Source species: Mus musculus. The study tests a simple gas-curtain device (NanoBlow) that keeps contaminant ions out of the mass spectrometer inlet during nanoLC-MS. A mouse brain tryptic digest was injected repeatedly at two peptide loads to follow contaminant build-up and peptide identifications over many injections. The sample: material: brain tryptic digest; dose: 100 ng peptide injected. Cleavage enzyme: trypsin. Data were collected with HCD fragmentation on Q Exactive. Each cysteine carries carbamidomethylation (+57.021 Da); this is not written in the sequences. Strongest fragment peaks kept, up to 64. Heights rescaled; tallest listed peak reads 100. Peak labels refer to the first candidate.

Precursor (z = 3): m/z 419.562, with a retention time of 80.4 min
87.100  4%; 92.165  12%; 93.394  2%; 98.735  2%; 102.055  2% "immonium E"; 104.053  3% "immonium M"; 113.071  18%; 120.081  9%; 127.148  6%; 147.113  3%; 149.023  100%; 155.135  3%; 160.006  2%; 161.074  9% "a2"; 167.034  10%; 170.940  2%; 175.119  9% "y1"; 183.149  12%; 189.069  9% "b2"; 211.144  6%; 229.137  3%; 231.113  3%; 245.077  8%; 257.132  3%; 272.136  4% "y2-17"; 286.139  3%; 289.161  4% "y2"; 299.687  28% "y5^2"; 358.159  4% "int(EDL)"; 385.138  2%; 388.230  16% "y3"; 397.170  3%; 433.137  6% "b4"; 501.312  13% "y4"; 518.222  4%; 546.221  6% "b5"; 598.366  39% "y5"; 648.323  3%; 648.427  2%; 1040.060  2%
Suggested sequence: GMEDLIPLVNR [99%]
Modifications: none | Elemental formula: C54H93N15O17S | Monoisotopic mass: 1255.6595 Da | Cleavages seen: 8 of 10 | Protein: Dynamin-1 (Dnm1, P39053) | Residues: 5-15 | Species: Mus musculus | Neutral mass: 1255.664 Da